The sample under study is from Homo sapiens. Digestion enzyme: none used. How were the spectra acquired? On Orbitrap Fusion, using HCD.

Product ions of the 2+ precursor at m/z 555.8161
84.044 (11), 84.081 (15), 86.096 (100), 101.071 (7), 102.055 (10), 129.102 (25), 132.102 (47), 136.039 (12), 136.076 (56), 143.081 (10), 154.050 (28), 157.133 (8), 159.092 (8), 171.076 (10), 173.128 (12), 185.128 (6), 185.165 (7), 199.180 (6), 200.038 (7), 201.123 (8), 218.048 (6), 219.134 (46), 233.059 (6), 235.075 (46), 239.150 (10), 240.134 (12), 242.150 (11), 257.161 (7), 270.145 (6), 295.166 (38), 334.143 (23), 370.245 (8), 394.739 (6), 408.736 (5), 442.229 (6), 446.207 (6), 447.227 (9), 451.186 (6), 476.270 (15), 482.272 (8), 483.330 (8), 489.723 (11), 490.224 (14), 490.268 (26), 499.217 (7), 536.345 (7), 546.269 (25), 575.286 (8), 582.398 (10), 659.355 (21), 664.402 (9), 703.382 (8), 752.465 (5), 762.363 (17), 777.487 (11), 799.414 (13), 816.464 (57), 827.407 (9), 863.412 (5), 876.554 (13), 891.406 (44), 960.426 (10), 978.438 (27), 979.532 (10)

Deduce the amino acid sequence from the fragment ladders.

The precursor ion (m/z 555.8161, charge 2+) has a neutral mass of 1109.618 Da.

Start at 19.018 (water plus a proton) and follow the y series from the C-terminus:
y1 132.102: +113.084 = L/I
y2 295.166: +163.064 = Y
y4 536.345: +241.179 = maybe K + L/I; order not shown
y5 664.402: +128.057 = Q
y6 777.487: +113.085 = L/I
y7 876.554: +99.067 = V
From the final y ion to the whole peptide (MH+): 234.07 = maybe M(+15.99) + S; order not shown

From the N-terminus, the b series, with one proton (1.007) as its origin:
b2 235.075: +234.068 = maybe C + M, or M(+15.99) + S; order not shown
b3 334.143: +99.068 = V
b4 447.227: +113.084 = L/I
b5 575.286: +128.059 = Q
b6 703.382: +128.096 = K
b7 816.464: +113.082 = L/I
b8 979.532: +163.068 = Y
Last b -> MH+ - H2O (whole peptide): 113.08 = L/I

Combined: [234.068]VLQKLYL. These steps give only the mass of each gap. Leu and Ile weigh the same, so both are written L.

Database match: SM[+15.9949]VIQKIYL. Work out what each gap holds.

Gap 234.068 -> SM[+15.9949] (234.067)
The whole peptide comes to 1109.615 Da, against 1109.618 measured.

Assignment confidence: 99%
Fragment assignments: imm(Q-NH3) 84.044 | imm(K-NH3) 84.081 | imm(L/I) 86.096 | imm(Q) 101.071 | y1 132.102 | imm(Y) 136.076 | b2-CH4SO 171.076 | b2 235.075 | IQ internal 242.150 | QK internal 257.161 | b3-CH4SO 270.145 | y2 295.166 | b3 334.143 | IQK internal 370.245 | b7^2 408.736 | b4 447.227 | IQKI internal 483.330 | b8^2 490.268 | y4 536.345 | b5 575.286 | y5 664.402 | b6 703.382 | b7-CH4SO 752.465 | y6 777.487 | b7 816.464 | y7 876.554 | b8 979.532